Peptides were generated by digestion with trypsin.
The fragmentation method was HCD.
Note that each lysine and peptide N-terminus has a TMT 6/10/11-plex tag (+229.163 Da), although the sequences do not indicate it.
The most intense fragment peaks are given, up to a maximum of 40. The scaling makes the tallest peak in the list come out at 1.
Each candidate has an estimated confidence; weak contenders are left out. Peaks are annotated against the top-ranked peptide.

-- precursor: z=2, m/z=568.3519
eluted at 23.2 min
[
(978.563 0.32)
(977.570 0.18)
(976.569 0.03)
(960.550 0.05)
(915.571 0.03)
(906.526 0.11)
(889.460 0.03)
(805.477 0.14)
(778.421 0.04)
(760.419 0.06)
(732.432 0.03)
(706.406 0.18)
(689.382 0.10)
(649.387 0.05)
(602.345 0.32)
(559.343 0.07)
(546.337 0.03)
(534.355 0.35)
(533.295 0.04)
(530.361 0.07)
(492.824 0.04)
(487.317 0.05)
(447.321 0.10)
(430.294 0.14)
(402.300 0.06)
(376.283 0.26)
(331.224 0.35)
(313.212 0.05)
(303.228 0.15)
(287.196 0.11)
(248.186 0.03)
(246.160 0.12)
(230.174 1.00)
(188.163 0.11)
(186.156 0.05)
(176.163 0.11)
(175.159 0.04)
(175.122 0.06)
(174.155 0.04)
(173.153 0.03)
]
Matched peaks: [(230.17, "intact tag"), (303.23, "a1"), (331.22, "b1"), (376.28, "y1"), (402.30, "a2"), (430.29, "b2"), (447.32, "y2"), (487.32, "b3"), (534.36, "y3"), (559.34, "parent-H2O++"), (602.35, "b4"), (649.39, "y4"), (689.38, "b5"), (706.41, "y5"), (760.42, "b6"), (805.48, "y6")]
Best hit: TVGDSAK
Confidence: probable, 90%
Elemental formula: C43[13C]8H88N10[15N]2O16
Monoisotopic mass: 1134.6650 Da
Precursor error: +21.3 ppm
Share of listed intensity explained: 66%
Backbone bonds with an ion: 6 of 6
Measured neutral mass: 1134.689 Da
Order not fixed by the main ion series: none